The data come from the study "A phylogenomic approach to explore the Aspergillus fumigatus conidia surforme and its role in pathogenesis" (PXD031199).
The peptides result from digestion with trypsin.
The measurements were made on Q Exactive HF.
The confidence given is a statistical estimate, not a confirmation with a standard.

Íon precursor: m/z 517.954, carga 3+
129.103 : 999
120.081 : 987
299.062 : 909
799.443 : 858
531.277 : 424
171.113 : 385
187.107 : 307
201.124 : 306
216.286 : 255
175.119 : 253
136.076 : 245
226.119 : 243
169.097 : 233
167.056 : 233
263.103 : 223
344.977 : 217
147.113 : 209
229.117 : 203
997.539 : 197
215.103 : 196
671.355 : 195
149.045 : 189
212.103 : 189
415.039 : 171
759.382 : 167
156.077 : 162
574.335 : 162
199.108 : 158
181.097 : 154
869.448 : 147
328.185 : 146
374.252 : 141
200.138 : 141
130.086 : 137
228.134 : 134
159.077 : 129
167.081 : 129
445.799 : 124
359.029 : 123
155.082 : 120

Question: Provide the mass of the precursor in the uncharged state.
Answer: Mass (neutral) 1550.840 Da, computed as (m/z − 1.00728) × 3.

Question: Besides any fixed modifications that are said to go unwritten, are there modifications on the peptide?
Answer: No, none.

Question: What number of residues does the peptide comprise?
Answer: It contains 14 residues.

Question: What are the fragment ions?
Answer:
y1 +K	147.113
y3 +AR	374.252
y5 +AE	574.335
y7 +PQ	799.443
y9 +PT	997.539
b2 +VD	215.103
b3 +L	328.185
y1-H2O	129.103
y1-NH3	130.086
a2	187.107

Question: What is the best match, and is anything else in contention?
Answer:
1. VDLLNPTPQAEARK (confident, 99%)

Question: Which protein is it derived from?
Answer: 40S ribosomal protein S27 (Aud_002974, A0A8E0QLM1, Aspergillus udagawae), residues 386 to 399 (other genes whose proteins hold it: 4).

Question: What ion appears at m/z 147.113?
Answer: m/z 147.113: y1, the last residue (K), charge 1+.